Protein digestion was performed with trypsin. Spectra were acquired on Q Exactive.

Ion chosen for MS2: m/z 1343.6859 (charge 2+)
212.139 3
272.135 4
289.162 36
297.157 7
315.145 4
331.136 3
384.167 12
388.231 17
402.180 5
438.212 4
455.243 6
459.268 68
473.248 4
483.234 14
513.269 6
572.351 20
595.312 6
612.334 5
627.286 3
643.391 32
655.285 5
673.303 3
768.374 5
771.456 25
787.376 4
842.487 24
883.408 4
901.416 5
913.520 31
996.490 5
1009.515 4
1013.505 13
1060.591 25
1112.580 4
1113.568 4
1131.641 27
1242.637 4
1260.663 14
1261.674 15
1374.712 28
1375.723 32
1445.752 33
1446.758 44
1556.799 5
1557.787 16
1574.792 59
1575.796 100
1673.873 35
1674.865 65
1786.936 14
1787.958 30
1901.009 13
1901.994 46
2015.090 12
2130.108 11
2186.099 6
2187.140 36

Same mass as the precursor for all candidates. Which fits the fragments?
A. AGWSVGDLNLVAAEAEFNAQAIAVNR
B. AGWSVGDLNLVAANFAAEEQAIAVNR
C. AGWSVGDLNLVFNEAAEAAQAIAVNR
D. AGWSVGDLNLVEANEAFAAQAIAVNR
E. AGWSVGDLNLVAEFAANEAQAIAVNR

D fits best. Count the b and y ions that match: 17 for A, 16 for B, 18 for C, 23 for D and 18 for E.

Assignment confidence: secure
Matched peaks: y2 +NR (289.162) | y3 +V (388.231) | y4 +A (459.268) | y5 +I (572.351) | y6 +A (643.391) | y7 +Q (771.456) | y8 +A (842.487) | y9 +A (913.520) | y10 +F (1060.591) | y11 +A (1131.641) | y12 +E (1260.663) | y13 +N (1374.712) | y14 +A (1445.752) | y15 +E (1574.792) | y16 +V (1673.873) | y17 +L (1786.936) | y18 +N (1901.009) | y21 +GDL (2186.099) | b3 +AGW (315.145) | b4 +S (402.180) | b7 +VGD (673.303) | b10 +LNL (1013.505) | b11 +V (1112.580) | y2-NH3 (272.135) | y12-H2O (1242.637) | y15-H2O (1556.799) | y15-NH3 (1557.787) | b4-H2O (384.167) | b5-H2O (483.234) | b7-H2O (655.285) | b8-H2O (768.374) | b9-NH3 (883.408) | b10-NH3 (996.490) | y12 isotope (1261.674) | y13 isotope (1375.723) | y14 isotope (1446.758) | y15 isotope (1575.796) | y16 isotope (1674.865)